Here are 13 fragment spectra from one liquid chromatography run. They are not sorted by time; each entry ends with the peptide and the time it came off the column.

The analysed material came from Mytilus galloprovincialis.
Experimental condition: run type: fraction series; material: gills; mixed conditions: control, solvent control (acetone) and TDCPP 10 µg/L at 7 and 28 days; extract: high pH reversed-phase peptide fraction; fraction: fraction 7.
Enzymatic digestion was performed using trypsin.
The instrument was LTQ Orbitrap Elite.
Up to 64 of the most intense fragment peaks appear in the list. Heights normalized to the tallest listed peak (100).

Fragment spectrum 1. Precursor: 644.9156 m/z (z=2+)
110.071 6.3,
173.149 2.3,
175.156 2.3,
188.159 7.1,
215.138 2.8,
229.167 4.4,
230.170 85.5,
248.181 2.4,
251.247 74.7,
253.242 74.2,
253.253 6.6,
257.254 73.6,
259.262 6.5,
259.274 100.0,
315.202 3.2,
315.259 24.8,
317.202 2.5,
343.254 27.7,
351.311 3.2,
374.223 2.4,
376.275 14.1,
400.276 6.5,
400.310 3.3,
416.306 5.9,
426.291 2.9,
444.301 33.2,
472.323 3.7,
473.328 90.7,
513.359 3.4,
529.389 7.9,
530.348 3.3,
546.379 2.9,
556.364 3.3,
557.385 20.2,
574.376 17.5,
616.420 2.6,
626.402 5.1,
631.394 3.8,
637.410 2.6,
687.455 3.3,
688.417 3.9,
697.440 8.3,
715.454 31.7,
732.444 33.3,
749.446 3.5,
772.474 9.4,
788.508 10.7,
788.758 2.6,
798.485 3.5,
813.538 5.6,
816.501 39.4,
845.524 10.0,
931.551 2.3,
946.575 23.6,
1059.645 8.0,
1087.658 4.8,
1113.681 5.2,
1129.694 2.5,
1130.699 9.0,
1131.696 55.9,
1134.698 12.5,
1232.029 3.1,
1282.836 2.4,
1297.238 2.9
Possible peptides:
1. [TMT6plex]-LTISATPK[TMT6plex]: 0.98
Marked peaks: 230.170 = tag ion, 315.259 = a1, 343.254 = b1, 376.275 = y1, 416.306 = a2, 426.291 = b2-H2O, 444.301 = b2, 473.328 = y2, 529.389 = a3, 556.364 = y3-H2O, 557.385 = b3, 574.376 = y3, 626.402 = b4-H2O, 687.455 = a5, 697.440 = b5-H2O, 715.454 = b5, 732.444 = y5, 788.508 = a6, 798.485 = b6-H2O, 816.501 = b6, 845.524 = y6, 946.575 = y7
Retention time: 102.3 min

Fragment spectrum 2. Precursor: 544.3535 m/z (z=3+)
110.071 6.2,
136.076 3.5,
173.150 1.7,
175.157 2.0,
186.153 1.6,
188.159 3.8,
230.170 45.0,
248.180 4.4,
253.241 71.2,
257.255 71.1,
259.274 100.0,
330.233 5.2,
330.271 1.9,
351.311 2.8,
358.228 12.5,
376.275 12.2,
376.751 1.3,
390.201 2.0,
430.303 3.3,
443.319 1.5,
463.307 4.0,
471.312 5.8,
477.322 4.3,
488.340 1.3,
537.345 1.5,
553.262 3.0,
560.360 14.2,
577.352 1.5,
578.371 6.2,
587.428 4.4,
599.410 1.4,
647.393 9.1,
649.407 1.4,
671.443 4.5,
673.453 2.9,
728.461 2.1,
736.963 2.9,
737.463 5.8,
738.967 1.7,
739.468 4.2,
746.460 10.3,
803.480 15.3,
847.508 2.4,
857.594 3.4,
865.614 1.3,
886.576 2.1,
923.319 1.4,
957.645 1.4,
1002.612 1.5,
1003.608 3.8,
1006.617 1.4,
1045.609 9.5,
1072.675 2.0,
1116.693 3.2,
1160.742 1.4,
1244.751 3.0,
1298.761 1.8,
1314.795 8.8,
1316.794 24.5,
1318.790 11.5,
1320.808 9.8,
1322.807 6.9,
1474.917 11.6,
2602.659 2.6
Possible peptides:
1. [TMT6plex]-QIK[TMT6plex]GPATTK[TMT6plex]: 0.99
Marked peaks: 230.170 = tag ion, 330.233 = a1, 358.228 = b1, 376.275 = y1, 443.319 = a2, 471.312 = b2, 477.322 = y2, 560.360 = y3-H2O, 578.371 = y3, 649.407 = y4, 746.460 = y5, 803.480 = y6, 1160.742 = y7
Retention time: 60.3 min

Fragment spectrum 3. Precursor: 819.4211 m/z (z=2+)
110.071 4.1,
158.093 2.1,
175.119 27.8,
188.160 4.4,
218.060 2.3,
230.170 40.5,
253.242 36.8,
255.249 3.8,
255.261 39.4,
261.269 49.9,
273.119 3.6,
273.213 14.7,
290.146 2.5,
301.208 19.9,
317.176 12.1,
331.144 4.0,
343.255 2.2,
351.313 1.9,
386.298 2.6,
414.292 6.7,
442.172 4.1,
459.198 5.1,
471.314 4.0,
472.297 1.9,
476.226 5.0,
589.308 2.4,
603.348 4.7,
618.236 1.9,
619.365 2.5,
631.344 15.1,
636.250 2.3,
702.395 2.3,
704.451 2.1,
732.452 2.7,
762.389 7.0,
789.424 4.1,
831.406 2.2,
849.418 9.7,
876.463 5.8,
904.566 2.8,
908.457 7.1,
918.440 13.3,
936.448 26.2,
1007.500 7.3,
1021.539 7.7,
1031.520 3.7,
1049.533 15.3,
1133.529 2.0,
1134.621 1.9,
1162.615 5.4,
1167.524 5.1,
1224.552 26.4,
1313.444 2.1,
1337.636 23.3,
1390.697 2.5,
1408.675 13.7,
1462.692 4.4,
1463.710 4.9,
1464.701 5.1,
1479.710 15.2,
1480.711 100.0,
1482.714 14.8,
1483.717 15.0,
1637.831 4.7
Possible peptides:
1. [TMT6plex]-ALGC[Carbamidomethyl]MSSLIWDR: 0.99
Marked peaks: 158.093 = y1-NH3, 175.119 = y1, 230.170 = tag ion, 273.119 = y2-NH3, 273.213 = a1, 290.146 = y2, 301.208 = b1, 331.144 = internal LGC[Carbamidomethyl], 386.298 = a2, 414.292 = b2, 459.198 = y3-NH3, 471.314 = b3, 476.226 = y3, 589.308 = y4, 603.348 = a4, 631.344 = b4, 702.395 = y5, 762.389 = b5, 789.424 = y6, 831.406 = b6-H2O, 849.418 = b6, 876.463 = y7, 908.457 = a7, 918.440 = b7-H2O, 936.448 = b7, 1007.500 = y8, 1021.539 = a8, 1031.520 = b8-H2O, 1049.533 = b8, 1134.621 = a9, 1162.615 = b9, 1167.524 = y9, 1224.552 = y10, 1337.636 = y11, 1637.831 = p
Retention time: 170.0 min

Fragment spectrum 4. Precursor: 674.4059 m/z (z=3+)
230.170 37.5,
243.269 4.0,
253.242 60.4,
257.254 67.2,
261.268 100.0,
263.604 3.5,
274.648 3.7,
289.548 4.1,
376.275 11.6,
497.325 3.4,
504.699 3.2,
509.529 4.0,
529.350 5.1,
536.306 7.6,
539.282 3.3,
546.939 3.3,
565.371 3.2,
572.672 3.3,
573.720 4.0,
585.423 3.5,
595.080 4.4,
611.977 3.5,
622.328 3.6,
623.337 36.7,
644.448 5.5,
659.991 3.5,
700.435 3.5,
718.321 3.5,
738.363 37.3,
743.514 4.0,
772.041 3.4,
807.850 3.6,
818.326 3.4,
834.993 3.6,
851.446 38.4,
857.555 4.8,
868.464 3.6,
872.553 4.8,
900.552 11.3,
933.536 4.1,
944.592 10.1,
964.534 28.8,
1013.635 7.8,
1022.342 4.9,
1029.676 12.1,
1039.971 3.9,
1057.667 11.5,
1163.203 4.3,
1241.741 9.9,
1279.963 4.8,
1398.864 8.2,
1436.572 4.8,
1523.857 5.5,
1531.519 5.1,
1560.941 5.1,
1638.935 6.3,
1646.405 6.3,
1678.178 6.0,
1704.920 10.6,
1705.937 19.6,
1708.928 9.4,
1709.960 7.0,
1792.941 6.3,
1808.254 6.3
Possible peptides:
1. [TMT6plex]-GK[TMT6plex]VNSIILDSC[Carbamidomethyl]K[TMT6plex]: 0.99
Marked peaks: 230.170 = tag ion, 376.275 = y1, 536.306 = y2, 623.337 = y3, 644.448 = b2, 738.363 = y4, 743.514 = b3, 851.446 = y5, 857.555 = b4, 944.592 = b5, 964.534 = y6, 1029.676 = a6, 1057.667 = b6, 1398.864 = b9
Retention time: 107.6 min

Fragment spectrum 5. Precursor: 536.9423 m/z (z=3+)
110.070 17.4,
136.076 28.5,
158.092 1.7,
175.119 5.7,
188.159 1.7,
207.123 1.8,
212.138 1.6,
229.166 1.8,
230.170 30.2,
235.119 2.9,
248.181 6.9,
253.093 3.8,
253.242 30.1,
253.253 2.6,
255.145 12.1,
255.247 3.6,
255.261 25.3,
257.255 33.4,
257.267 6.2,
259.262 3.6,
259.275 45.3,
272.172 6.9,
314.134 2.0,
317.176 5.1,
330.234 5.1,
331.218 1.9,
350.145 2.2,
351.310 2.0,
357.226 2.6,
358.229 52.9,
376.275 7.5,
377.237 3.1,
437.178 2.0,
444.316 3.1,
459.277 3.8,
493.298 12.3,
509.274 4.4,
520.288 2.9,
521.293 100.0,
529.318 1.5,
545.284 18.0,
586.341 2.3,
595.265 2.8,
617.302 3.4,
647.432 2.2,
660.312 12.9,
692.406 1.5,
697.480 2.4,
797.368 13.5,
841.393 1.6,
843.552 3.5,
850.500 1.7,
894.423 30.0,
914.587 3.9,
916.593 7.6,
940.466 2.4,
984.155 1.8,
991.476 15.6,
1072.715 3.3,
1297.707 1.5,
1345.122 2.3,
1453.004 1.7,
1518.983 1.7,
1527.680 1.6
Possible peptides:
1. [TMT6plex]-QYPPPHDSWPR: 0.99
Marked peaks: 110.070 = imm H, 136.076 = imm Y, 158.092 = y1-NH3, 175.119 = y1, 207.123 = internal PH-CO, 230.170 = tag ion, 235.119 = internal PH, 253.093 = internal HD, 255.145 = y2-NH3, 272.172 = y2, 330.234 = a1, 350.145 = internal PHD, 358.229 = b1, 437.178 = internal PHDS, 493.298 = a2, 521.293 = b2, 545.284 = y4, 660.312 = y5, 797.368 = y6, 894.423 = y7, 991.476 = y8
Retention time: 72.6 min

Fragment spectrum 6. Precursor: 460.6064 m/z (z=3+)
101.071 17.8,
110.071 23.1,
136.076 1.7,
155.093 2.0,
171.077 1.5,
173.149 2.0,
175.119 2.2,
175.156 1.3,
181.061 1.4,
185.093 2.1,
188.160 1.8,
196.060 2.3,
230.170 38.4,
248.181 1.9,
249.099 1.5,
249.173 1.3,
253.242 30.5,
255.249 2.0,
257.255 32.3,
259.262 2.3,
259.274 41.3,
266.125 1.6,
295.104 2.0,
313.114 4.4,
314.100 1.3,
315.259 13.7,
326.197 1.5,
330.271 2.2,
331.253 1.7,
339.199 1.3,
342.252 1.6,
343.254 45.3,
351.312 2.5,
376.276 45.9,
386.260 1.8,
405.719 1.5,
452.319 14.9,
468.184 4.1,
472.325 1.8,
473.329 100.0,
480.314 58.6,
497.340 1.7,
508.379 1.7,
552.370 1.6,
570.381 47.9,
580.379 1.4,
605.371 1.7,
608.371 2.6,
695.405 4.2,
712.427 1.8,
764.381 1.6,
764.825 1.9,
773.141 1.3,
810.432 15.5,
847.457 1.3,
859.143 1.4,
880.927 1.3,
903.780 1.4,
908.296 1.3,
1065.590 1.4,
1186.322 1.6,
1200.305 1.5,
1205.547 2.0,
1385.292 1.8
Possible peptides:
1. [TMT6plex]-LHQSDPPK[TMT6plex]: 0.99
Marked peaks: 101.071 = imm Q, 110.071 = imm H, 230.170 = tag ion, 266.125 = internal HQ, 315.259 = a1, 339.199 = b4-H2O 2+, 343.254 = b1, 376.276 = y1, 405.719 = b5 2+, 452.319 = a2, 468.184 = internal HQSD, 473.329 = y2, 480.314 = b2, 552.370 = y3-H2O, 570.381 = y3, 580.379 = a3, 608.371 = b3, 695.405 = b4, 810.432 = b5
Retention time: 41.9 min

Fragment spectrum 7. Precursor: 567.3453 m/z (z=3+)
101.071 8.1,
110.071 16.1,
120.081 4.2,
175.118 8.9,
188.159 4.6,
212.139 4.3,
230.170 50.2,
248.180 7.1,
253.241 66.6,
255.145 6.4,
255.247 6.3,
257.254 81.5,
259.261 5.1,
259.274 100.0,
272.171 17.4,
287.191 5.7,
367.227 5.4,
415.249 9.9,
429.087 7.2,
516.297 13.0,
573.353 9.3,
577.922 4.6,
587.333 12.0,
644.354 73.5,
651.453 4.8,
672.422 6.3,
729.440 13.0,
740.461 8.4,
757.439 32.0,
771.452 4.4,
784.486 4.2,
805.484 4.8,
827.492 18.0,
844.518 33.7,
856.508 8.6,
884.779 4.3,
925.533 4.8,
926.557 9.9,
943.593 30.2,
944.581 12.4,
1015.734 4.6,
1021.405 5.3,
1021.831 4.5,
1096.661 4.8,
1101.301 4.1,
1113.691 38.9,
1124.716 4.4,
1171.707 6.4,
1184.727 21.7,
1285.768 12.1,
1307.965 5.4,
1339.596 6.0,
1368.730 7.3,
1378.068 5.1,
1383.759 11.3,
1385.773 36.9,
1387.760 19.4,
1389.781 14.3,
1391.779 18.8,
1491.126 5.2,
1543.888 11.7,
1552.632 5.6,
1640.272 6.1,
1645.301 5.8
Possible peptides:
1. [TMT6plex]-GQTAGIVSQK[TMT6plex]PR: 0.99
Marked peaks: 101.071 = imm Q, 175.118 = y1, 230.170 = tag ion, 255.145 = y2-NH3, 272.171 = y2, 287.191 = b1, 415.249 = b2, 516.297 = b3, 573.353 = internal SQK[TMT6plex], 587.333 = b4, 644.354 = b5, 672.422 = internal VSQK[TMT6plex], 729.440 = a6, 740.461 = y4-NH3, 757.439 = b6, 827.492 = y5-NH3, 844.518 = y5, 856.508 = b7, 925.533 = b8-H2O, 926.557 = y6-NH3, 943.593 = y6, 1096.661 = y8-NH3, 1113.691 = y8, 1184.727 = y9, 1285.768 = y10
Retention time: 59.1 min

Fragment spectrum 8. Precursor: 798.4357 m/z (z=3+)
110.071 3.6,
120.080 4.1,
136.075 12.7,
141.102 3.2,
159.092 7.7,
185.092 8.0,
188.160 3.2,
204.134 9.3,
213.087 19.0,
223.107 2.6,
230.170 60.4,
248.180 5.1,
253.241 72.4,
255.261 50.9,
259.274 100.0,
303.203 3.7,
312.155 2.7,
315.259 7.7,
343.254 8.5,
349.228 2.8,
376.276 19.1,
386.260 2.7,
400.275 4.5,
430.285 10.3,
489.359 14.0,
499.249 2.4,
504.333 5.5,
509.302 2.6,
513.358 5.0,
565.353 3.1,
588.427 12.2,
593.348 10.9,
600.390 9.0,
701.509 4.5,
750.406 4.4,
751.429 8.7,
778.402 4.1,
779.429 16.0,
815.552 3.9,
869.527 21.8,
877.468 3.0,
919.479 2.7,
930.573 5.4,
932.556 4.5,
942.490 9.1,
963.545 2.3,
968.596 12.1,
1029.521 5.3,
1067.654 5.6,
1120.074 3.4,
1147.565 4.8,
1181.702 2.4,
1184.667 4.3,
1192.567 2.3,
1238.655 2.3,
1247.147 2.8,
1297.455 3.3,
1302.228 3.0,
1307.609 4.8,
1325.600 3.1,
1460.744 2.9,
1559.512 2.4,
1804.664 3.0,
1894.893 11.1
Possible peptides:
1. [TMT6plex]-ISYWYSYDRDNLVLK[TMT6plex]: 0.99
Marked peaks: 136.075 = imm Y, 159.092 = imm W, 230.170 = tag ion, 315.259 = a1, 343.254 = b1, 376.276 = y1, 430.285 = b2, 489.359 = y2, 565.353 = a3, 588.427 = y3, 593.348 = b3, 701.509 = y4, 751.429 = a4, 779.429 = b4, 815.552 = y5, 930.573 = y6, 942.490 = b5, 1029.521 = b6, 1307.609 = b8
Retention time: 161.6 min

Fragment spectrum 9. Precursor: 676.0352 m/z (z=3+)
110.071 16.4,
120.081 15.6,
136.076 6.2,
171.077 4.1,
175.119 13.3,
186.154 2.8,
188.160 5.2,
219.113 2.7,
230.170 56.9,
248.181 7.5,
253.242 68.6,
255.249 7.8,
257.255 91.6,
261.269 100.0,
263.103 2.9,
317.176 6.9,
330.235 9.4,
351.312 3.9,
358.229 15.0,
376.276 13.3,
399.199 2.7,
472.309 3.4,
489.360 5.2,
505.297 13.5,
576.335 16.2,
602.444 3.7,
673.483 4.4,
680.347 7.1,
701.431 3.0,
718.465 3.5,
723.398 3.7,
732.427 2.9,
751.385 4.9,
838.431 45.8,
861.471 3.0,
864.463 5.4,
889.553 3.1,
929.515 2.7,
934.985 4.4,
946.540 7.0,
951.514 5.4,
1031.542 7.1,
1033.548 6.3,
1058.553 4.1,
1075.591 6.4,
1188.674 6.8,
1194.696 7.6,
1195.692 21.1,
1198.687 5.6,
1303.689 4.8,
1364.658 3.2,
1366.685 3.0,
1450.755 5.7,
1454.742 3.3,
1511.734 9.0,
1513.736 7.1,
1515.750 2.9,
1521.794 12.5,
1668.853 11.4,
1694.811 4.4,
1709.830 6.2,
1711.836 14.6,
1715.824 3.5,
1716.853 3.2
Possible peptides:
1. [TMT6plex]-QFAFDLENNK[TMT6plex]WR: 0.99
Marked peaks: 120.081 = imm F, 175.119 = y1, 230.170 = tag ion, 330.235 = a1, 358.229 = b1, 505.297 = b2, 576.335 = b3, 701.431 = y3-NH3, 718.465 = y3, 723.398 = b4, 838.431 = b5, 929.515 = y5-NH3, 946.540 = y5, 951.514 = b6, 1058.553 = y6-NH3, 1075.591 = y6, 1188.674 = y7, 1303.689 = y8, 1450.755 = y9, 1521.794 = y10, 1668.853 = y11
Retention time: 142.0 min

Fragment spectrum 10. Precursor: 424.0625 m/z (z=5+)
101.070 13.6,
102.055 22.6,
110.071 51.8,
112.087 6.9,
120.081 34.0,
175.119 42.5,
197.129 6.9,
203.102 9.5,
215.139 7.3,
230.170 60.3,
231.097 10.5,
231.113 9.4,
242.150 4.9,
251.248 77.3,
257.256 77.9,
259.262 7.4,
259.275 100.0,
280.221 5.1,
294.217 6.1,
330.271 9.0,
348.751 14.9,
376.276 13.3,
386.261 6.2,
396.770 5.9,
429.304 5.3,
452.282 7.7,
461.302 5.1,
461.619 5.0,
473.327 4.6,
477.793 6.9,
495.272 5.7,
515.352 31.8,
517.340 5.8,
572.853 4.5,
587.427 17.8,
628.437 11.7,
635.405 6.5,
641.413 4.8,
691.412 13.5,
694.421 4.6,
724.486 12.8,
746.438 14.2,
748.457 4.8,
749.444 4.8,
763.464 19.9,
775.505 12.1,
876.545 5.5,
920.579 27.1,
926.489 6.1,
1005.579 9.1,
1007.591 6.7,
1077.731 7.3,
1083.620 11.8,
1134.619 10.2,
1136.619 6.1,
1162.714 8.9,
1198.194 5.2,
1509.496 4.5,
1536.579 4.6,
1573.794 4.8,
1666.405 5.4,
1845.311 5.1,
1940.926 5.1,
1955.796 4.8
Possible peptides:
1. [TMT6plex]-K[TMT6plex]HTEEIQFLK[TMT6plex]R: 0.99
Marked peaks: 101.070 = imm Q, 102.055 = imm E, 110.071 = imm H, 112.087 = imm R-NH3, 120.081 = imm F, 175.119 = y1, 230.170 = tag ion, 294.217 = b1 2+, 396.770 = y4 2+, 452.282 = y5-NH3 2+, 477.793 = b4 2+, 515.352 = y2-NH3, 517.340 = y6 2+, 572.853 = y7-H2O 2+, 587.427 = b1, 628.437 = y3-NH3, 724.486 = b2, 775.505 = y4-NH3, 920.579 = y5, 1083.620 = b5, 1162.714 = y7
Retention time: 74.3 min

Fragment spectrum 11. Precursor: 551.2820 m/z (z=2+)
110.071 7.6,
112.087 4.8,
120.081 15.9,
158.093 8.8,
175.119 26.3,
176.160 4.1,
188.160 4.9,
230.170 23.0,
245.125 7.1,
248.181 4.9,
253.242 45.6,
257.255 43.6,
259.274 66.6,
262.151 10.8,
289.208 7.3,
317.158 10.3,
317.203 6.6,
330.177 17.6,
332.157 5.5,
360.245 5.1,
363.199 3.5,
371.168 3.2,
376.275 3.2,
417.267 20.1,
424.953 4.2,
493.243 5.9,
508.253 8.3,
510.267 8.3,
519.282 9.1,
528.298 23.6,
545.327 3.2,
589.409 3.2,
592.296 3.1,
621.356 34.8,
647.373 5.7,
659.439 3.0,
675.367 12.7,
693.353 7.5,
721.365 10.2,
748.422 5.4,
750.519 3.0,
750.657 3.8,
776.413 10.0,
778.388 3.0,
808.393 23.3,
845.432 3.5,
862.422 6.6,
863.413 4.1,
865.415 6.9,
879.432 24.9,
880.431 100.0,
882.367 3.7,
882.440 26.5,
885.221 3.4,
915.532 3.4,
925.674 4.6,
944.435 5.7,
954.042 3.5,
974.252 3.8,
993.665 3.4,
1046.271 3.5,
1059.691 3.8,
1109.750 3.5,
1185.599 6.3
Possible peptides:
1. [TMT6plex]-SQM[Oxidation]FTSR: 0.98
Marked peaks: 112.087 = imm R-NH3, 120.081 = imm F, 158.093 = y1-NH3, 175.119 = y1, 230.170 = tag ion, 245.125 = y2-NH3, 262.151 = y2, 289.208 = a1, 317.203 = b1, 363.199 = y3, 417.267 = a2, 493.243 = y4-NH3, 510.267 = y4, 519.282 = p-CH4SO 2+, 528.298 = b3-CH4SO, 592.296 = b3, 675.367 = b4-CH4SO, 721.365 = y6-CH4SO, 776.413 = b5-CH4SO
Retention time: 37.8 min

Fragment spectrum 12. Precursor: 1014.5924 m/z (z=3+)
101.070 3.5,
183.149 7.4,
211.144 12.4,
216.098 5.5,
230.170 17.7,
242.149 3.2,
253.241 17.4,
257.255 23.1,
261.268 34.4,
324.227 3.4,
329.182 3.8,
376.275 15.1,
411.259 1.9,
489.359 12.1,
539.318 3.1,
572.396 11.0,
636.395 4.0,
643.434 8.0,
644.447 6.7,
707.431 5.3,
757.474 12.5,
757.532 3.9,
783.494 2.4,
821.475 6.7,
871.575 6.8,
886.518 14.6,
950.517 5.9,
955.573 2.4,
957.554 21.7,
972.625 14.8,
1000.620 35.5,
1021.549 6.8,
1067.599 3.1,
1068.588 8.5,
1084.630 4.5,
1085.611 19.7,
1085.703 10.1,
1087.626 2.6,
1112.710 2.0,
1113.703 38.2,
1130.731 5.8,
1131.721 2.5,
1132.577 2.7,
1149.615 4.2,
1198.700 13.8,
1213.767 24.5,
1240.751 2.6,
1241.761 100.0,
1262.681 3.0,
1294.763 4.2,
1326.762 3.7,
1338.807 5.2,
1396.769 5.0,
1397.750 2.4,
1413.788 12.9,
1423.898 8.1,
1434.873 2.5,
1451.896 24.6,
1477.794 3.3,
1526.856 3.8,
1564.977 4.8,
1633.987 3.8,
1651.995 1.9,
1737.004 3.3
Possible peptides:
1. [TMT6plex]-GK[TMT6plex]LNELQPLISQLQAENAM[Oxidation]LK[TMT6plex]: 0.99
Marked peaks: 101.070 = imm Q, 183.149 = internal PL-CO, 211.144 = internal PL, 216.098 = internal SQ, 230.170 = tag ion, 242.149 = internal LQ, 324.227 = internal PLI, 329.182 = internal ISQ, 376.275 = y1, 411.259 = internal PLIS, 489.359 = y2, 539.318 = internal PLISQ, 572.396 = y3-CH4SO, 636.395 = y3, 643.434 = y4-CH4SO, 644.447 = b2, 707.431 = y4, 757.474 = y5-CH4SO, 757.532 = b3, 821.475 = y5, 871.575 = b4, 886.518 = y6-CH4SO, 950.517 = y6, 957.554 = y7-CH4SO, 972.625 = a5, 1000.620 = b5, 1021.549 = y7, 1085.611 = y8-CH4SO, 1085.703 = a6, 1113.703 = b6, 1132.577 = y8-NH3, 1149.615 = y8, 1198.700 = y9-CH4SO, 1213.767 = a7, 1241.761 = b7, 1326.762 = y10-CH4SO, 1338.807 = b8, 1413.788 = y11-CH4SO, 1423.898 = a9, 1434.873 = b9-NH3, 1451.896 = b9, 1477.794 = y11, 1564.977 = b10, 1633.987 = b11-H2O, 1737.004 = y14-CH4SO
Retention time: 184.3 min

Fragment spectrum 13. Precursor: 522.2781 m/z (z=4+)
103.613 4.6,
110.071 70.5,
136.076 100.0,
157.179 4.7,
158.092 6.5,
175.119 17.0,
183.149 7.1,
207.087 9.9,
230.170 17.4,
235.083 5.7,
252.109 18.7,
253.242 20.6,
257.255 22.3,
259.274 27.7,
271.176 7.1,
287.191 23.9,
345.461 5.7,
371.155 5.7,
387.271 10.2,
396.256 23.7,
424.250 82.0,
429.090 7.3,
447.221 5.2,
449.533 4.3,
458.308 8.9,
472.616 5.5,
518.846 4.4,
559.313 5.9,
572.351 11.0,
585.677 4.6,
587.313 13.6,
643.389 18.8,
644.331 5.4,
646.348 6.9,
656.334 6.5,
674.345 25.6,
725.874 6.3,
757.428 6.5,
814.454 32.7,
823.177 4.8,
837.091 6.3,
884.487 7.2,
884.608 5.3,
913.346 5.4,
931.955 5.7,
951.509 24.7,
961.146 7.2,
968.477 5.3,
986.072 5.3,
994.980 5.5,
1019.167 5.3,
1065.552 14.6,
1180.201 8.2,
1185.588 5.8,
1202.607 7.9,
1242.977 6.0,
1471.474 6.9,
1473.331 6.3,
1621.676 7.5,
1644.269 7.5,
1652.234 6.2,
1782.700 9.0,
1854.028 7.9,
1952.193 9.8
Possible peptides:
1. [TMT6plex]-GHYSPIHNHGNANAVIR: 0.99
Marked peaks: 110.071 = imm H, 136.076 = imm Y, 158.092 = y1-NH3, 175.119 = y1, 230.170 = tag ion, 252.109 = internal HN, 271.176 = y2-NH3, 287.191 = b1, 387.271 = y3, 396.256 = a2, 424.250 = b2, 458.308 = y4, 559.313 = a3, 572.351 = y5, 587.313 = b3, 643.389 = y6, 646.348 = a4, 656.334 = b4-H2O, 674.345 = b4, 757.428 = y7, 814.454 = y8, 884.487 = b6, 951.509 = y9, 1065.552 = y10, 1185.588 = y11-NH3, 1202.607 = y11
Retention time: 35.0 min